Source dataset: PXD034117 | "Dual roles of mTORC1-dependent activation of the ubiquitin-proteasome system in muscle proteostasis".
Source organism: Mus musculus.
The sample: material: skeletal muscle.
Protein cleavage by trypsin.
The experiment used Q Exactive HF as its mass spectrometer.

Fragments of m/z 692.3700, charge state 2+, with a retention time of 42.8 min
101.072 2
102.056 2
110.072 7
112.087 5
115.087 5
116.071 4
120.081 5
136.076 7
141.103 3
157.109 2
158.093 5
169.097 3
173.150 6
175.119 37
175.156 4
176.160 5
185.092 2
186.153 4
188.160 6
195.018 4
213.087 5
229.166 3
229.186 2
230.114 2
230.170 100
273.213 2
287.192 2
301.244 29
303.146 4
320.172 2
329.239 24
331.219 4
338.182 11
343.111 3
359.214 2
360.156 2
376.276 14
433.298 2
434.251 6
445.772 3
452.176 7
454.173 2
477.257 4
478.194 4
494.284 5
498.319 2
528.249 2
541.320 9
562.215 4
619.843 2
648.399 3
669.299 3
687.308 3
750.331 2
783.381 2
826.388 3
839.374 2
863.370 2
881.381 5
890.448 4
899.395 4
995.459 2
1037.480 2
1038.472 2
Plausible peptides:
  [TMT6plex]-VPDFSDYRR (99%)
Modified residues: a TMT 6/10/11-plex tag on the N-terminus
Elemental formula: C59[13C]4H95N16[15N]O18
Backbone bonds with an ion: 5 of 8
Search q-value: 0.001
Protein: Cytochrome b-c1 complex subunit Rieske, mitochondrial (Uqcrfs1, Q9CR68)
Organism: Mus musculus
Neutral mass: 1382.725 Da
Order not shown by the fragments: P2-D3, F4-D6
What each peak is:
- whole tag, 230.17
- y1+, 175.12
- a1+, 301.24
- b1+, 329.24
- b3+, 541.32
- immonium Y, 136.08
- y1-NH3+, 158.09
- y3+, 494.28
- immonium R-NH3, 112.09
- immonium F, 120.08
- b6+, 890.45
- internal PDFSD, 562.22
- y2+, 331.22
- y3-NH3+, 477.26
- y6-NH3+, 826.39
- y8-NH3+, 1038.47
- y1-H2O+, 157.11
- y8-H2O+, 1037.48
- y8++, 528.25
- internal PDF, 360.16